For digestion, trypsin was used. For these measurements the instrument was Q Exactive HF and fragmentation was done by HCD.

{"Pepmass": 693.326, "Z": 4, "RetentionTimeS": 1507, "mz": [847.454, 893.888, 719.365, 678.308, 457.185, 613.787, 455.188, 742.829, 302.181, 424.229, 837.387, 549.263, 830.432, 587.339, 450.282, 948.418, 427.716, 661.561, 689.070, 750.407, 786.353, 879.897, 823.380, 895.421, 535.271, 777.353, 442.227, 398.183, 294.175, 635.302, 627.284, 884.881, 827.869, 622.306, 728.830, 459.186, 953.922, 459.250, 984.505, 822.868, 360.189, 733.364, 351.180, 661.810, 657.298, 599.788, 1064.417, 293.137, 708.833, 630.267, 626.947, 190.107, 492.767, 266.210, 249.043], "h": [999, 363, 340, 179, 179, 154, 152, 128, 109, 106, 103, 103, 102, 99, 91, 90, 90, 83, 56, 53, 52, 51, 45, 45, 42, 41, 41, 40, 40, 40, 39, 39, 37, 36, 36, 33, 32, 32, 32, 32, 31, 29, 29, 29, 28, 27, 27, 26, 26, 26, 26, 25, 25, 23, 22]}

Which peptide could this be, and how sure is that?
RRPGGGSGEGWEEESTNHPYHFRK
Probability: 99%

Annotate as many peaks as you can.
y(3)	450.28
y(4)	587.34
y(4)++	294.18
y(5)	750.41
y(6)	847.45
y(6)++	424.23
y(7)	984.51
y(7)++	492.77
y(13)++	837.39
b(9)++	427.72
b(11)++	549.26
b(12)++	613.79
b(13)++	678.31
b(14)++	742.83
b(15)++	786.35
b(17)++	893.89
b(22)+++	823.38
y(5)-NH3	733.36
y(6)-NH3	830.43
y(10)-NH3++	635.30
b(15)-H2O++	777.35
b(16)-H2O++	827.87
b(17)-H2O++	884.88
b(18)-NH3++	953.92
precursor-NH3++++	689.07
HPY internal	398.18

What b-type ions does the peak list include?
b9, b11, b12, b13, b14, b15, b17 and b22.